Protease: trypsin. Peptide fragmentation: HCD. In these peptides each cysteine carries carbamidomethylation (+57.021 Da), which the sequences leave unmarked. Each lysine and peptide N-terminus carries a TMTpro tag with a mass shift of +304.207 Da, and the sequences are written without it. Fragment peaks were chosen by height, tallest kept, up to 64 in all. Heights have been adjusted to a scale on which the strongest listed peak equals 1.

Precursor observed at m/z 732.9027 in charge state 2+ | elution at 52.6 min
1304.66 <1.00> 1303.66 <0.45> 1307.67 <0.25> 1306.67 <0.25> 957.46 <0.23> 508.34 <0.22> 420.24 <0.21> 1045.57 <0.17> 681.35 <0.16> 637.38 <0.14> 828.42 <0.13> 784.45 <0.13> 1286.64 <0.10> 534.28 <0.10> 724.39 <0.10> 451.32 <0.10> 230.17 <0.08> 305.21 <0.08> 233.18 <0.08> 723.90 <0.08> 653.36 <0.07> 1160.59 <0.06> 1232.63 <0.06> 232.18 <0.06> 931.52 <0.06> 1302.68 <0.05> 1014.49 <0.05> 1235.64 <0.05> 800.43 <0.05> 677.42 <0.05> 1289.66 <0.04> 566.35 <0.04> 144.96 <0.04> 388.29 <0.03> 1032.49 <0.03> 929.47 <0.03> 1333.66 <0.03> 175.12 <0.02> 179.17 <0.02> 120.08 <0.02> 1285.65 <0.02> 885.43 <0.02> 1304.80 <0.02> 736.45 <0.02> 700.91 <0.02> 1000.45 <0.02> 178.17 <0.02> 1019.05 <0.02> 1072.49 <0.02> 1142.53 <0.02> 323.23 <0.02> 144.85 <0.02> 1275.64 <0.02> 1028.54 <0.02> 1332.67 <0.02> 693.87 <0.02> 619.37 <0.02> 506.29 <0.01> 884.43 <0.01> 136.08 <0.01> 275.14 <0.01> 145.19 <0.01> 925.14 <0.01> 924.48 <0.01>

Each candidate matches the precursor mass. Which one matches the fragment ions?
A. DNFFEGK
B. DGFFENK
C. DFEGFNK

A
b and y ions matched in the spectrum: 12 for A, 4 for B and 4 for C.

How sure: 0.99
Identified fragments: 451.32 [y1], 508.34 [y2], 637.38 [y3], 784.45 [y4], 931.52 [y5], 1045.57 [y6], 420.24 [b1], 534.28 [b2], 681.35 [b3], 828.42 [b4], 957.46 [b5], 1014.49 [b6], 619.37 [y3-H2O], 1028.54 [y6-NH3], 506.29 [a2], 653.36 [a3], 800.43 [a4], 929.47 [a5], 723.90 [precursor-H2O^2], 724.39 [precursor-NH3^2], 120.08 [imm. F], 305.21 [tag ion]